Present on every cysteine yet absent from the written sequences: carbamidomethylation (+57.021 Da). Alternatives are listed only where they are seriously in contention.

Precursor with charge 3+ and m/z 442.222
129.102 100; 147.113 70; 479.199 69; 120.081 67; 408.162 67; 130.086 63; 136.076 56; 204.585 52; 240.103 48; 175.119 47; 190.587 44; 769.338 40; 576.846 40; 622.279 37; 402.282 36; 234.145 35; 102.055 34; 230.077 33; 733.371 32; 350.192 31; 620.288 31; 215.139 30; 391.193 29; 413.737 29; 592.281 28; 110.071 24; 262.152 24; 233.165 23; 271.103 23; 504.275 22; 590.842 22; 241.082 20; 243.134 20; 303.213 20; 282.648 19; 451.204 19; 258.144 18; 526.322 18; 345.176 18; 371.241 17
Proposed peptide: KFSCPICEKR (prob. 0.90)
PTMs: only the fixed ones; Calculated mass: 1323.6428 Da; Intensity explained: 18%; Bond coverage: 4 of 9; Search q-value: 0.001; From protein: Krueppel-like factor 13 (KLF13, Q9Y2Y9); Species: Homo sapiens; Order taken from the database: K1-P5, C7-E8
Peak annotations: 102.055: E immonium | 120.081: F immonium | 175.119: y1 | 303.213: y2 | 592.281: y4 | 620.288: b5 | 733.371: b6

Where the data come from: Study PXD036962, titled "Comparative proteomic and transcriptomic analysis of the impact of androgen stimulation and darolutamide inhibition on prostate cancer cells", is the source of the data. Organism of origin: Homo sapiens. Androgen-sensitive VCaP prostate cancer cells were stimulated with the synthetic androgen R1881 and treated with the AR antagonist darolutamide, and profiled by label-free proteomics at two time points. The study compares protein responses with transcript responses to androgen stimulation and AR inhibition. Conditions of this sample: strain: VCaP; material: prostate cancer cell line. Digestion protease: trypsin. Mass spectrometer: Q Exactive Plus. Fragmentation method: HCD.